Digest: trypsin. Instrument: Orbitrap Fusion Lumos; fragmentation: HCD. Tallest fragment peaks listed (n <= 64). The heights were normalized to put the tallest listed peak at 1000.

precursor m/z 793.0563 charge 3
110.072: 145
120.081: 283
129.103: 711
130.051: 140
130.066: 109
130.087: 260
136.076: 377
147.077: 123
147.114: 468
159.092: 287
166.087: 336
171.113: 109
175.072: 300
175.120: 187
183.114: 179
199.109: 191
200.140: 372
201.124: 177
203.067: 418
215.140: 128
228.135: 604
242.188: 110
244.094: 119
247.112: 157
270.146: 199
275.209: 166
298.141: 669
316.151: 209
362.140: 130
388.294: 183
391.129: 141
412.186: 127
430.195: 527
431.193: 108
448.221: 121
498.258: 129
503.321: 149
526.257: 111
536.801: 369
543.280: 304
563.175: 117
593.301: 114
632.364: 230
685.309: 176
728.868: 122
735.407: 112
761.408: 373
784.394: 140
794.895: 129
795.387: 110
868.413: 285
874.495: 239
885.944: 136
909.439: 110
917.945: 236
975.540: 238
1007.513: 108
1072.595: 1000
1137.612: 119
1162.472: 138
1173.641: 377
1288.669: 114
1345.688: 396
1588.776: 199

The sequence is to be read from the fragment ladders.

The neutral mass of the precursor (m/z 793.0563, 3+) is 2376.147 Da.

y series, C-terminal end first, starting from the mass of water plus a proton (19.018):
y1 147.114: +128.096 = K
y2 275.209: +128.095 = K
y3 388.294: +113.085 = L/I
y4 503.321: +115.027 = D
y5 632.364: +129.043 = E
y6 761.408: +129.044 = E
y7 874.495: +113.087 = L/I
y8 975.540: +101.045 = T
y9 1072.595: +97.055 = P
y10 1173.641: +101.046 = T
y11 1288.669: +115.028 = D
y12 1345.688: +57.019 = G
y14 1588.776: +243.088 = perhaps D + Q, or E + N, or G + W (order unknown)
What is left from the last y ion to MH+: 788.38 = a stretch that the mass alone does not identify

b ladder from the N-terminus, baseline proton = 1.007:
b2 203.067: +202.060 = perhaps A + M, or D + S (order unknown)
b3 316.151: +113.084 = L/I
b4 430.195: +114.044 = N
b5 543.280: +113.085 = L/I

Given the precursor mass, the b ion at 543.280 and the y ion at 1588.776 break bonds that are 246.11 apart: perhaps M(+15.99) + V (order unknown)

These steps get as far as [gap 202.060]LNL[gap 246.11][gap 243.088]GDTPTLEEDLKK, leaving the gaps open. Leu and Ile weigh the same, so both are written L.

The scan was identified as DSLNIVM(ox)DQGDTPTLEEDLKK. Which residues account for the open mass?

Gap 202.060 -> DS (202.059)
Gap 246.11 -> VM(ox) (246.104)
Gap 243.088 -> DQ (243.086)
Calculated mass 2376.137 Da; observed 2376.147 Da.

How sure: 99%
Interpreted peaks: 1072.595: y9; 129.103: y1-H2O; 298.141: b3-H2O; 228.135: int. LN; 430.195: b4; 147.114: y1; 203.067: b2; 1345.688: y12; 1173.641: y10; 761.408: y6; 200.140: int. LN-CO; 536.801: y9^2; 543.280: b5; 175.072: a2; 868.413: y15^2; 130.087: y1-NH3; 874.495: y7; 975.540: y8; 917.945: y16^2; 632.364: y5; 316.151: b3; 1588.776: y14; 199.109: int. TP; 388.294: y3; 183.114: int. SL-H2O; 201.124: int. SL; 685.309: int. PTLEED; 275.209: y2; 247.112: int. VM(ox); 503.321: y4; 391.129: int. M(ox)DQ; 885.944: y16-CH4SO^2; 362.140: int. VM(ox)D; 794.895: y14^2; 215.140: int. TL; 412.186: b4-H2O; 728.868: y13-NH3^2; 244.094: int. DQ; 1288.669: y11; 526.257: b5-NH3; 242.188: int. LK; 909.439: y16-NH3^2; 171.113: int. TP-CO